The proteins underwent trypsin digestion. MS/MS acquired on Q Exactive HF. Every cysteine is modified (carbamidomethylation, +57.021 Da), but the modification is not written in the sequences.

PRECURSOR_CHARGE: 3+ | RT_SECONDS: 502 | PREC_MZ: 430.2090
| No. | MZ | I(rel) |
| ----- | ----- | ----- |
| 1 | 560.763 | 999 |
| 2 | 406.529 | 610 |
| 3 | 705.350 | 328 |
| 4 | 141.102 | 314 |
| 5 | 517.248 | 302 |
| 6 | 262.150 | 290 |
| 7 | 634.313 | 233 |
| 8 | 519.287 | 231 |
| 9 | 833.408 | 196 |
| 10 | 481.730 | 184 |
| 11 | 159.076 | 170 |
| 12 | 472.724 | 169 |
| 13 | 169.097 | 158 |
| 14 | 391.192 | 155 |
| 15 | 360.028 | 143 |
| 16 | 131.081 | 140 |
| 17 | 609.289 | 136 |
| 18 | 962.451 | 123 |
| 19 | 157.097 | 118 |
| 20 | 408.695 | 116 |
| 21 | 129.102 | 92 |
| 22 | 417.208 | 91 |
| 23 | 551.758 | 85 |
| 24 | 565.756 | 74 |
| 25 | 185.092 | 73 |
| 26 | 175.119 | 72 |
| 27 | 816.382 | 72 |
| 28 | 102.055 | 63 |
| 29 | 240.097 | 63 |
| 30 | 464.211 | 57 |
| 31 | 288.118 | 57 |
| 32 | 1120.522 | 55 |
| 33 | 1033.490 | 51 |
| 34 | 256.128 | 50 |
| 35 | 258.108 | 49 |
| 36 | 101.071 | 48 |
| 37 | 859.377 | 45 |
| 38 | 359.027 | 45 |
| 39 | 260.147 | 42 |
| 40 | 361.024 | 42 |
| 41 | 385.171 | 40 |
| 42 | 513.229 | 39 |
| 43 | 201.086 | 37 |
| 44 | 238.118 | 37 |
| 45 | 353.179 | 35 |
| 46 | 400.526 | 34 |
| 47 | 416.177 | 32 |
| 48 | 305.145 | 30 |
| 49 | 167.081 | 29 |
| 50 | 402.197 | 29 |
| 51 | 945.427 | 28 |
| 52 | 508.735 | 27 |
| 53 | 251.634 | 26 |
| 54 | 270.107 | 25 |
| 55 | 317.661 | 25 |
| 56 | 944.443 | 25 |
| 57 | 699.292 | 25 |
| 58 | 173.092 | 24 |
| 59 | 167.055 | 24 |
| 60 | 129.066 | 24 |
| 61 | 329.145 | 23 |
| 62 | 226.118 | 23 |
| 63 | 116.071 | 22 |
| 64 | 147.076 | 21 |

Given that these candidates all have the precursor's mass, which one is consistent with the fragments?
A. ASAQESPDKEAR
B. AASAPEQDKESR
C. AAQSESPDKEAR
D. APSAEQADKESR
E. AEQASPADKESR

D, which is APSAEQADKESR.

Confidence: 99%
Explained peaks: 175.119 y(1); 262.150 y(2); 391.192 y(3); 519.287 y(4); 260.147 y(4)²⁺; 634.313 y(5); 317.661 y(5)²⁺; 705.350 y(6); 353.179 y(6)²⁺; 833.408 y(7); 417.208 y(7)²⁺; 962.451 y(8); 481.730 y(8)²⁺; 1033.490 y(9); 517.248 y(9)²⁺; 1120.522 y(10); 560.763 y(10)²⁺; 609.289 y(11)²⁺; 406.529 y(11)³⁺; 169.097 b(2); 256.128 b(3); 251.634 y(4)-NH3²⁺; 816.382 y(7)-NH3; 408.695 y(7)-NH3²⁺; 944.443 y(8)-H2O; 945.427 y(8)-NH3; 472.724 y(8)-H2O²⁺; 508.735 y(9)-NH3²⁺; 551.758 y(10)-H2O²⁺; 238.118 b(3)-H2O; 141.102 a(2); 131.081 int SA-CO; 157.097 int PS-CO; 159.076 int SA; 167.081 int PS-H2O; 173.092 int AE-CO; 185.092 int PS; 201.086 int AE; 240.097 int EQ-H2O; 258.108 int EQ; 270.107 int SAE-H2O; 288.118 int SAE; 329.145 int AEQ; 385.171 int PSAE; 416.177 int SAEQ; 513.229 int PSAEQ; 101.071 immonium Q; 102.055 immonium E